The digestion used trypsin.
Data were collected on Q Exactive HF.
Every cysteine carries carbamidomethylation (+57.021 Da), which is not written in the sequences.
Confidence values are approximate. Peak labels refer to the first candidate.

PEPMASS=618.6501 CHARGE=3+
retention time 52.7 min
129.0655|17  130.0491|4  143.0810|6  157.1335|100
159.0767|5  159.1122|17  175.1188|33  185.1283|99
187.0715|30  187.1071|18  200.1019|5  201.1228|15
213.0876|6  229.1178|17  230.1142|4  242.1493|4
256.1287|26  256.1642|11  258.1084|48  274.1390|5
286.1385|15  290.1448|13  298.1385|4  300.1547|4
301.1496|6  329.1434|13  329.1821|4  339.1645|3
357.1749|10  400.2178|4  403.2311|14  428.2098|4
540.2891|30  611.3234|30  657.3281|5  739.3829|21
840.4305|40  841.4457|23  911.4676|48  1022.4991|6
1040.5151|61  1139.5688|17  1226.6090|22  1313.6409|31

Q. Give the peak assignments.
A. {"a2": 157.1335, "b2": 185.1283, "y9": 1040.5151, "y8": 911.4676, "internal-AGE": 258.1084, "y7": 840.4305, "y1": 175.1188, "y12": 1313.6409, "internal-GE": 187.0715, "y4": 540.2891, "y5": 611.3234, "internal-VSS-H2O": 256.1287, "y11": 1226.6090, "y6": 739.3829, "internal-VS": 187.1071, "internal-VS-CO": 159.1122, "y10": 1139.5688, "internal-EV": 229.1178, "internal-AG": 129.0655, "internal-EV-CO": 201.1228, "internal-GEV": 286.1385, "y3": 403.2311, "y2": 290.1448, "internal-AAGE": 329.1434, "b3": 256.1642, "internal-AGEV": 357.1749, "internal-AA": 143.0810, "internal-ATQ": 301.1496, "y9-H2O": 1022.4991, "internal-VSS": 274.1390, "y12 2+": 657.3281, "internal-GE-CO": 159.0767, "internal-QA": 200.1019, "internal-TQ": 230.1142, "internal-VEA": 300.1547}

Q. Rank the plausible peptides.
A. LAAGEVSSVEATQAHLDR
Estimated confidence: 0.99

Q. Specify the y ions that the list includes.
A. y1, y2, y3, y4, y5, y6, y7, y8, y9, y10, y11 and y12.